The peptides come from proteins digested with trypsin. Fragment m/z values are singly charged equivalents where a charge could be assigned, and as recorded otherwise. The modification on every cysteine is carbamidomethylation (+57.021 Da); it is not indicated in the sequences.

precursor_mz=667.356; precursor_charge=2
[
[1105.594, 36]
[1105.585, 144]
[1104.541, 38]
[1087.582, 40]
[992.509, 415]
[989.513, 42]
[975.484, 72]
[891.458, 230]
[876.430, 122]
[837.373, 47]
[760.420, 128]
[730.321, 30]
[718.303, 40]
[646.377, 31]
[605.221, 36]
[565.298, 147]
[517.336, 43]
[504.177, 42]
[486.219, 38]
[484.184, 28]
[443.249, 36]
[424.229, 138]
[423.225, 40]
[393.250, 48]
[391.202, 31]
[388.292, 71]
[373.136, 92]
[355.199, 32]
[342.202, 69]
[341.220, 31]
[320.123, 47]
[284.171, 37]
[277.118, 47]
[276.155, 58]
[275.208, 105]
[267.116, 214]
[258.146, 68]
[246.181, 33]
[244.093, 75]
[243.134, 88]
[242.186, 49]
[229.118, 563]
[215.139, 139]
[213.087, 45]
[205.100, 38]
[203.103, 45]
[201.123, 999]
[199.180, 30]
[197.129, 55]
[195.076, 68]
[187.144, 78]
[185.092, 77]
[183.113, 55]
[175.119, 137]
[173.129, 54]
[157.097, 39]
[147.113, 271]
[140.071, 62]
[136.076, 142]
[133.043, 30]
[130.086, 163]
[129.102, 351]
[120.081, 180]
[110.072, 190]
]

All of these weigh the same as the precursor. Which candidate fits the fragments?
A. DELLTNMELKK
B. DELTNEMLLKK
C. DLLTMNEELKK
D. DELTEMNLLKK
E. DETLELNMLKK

Candidate C. Matched b and y ions: 4 for A, 3 for B, 12 for C, 3 for D and 3 for E.

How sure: 99%
Ions assigned:
a(2)	201.123
b(2)	229.118
y(8)	992.509
y(1)-H2O	129.102
y(1)	147.113
y(7)	891.458
y(1)-NH3	130.086
internal-LT	215.139
y(6)	760.420
y(2)	275.208
internal-NEE	373.136
internal-EL	243.134
internal-LT-CO	187.144
internal-NE	244.093
y(8)-NH3	975.484
y(3)	388.292
b(3)	342.202
internal-LT-H2O	197.129
internal-LK	242.186
y(4)	517.336
internal-MNEE	504.177
y(9)-H2O	1087.582
internal-NEEL	486.219
y(9)	1105.594
b(4)	443.249
y(5)	646.377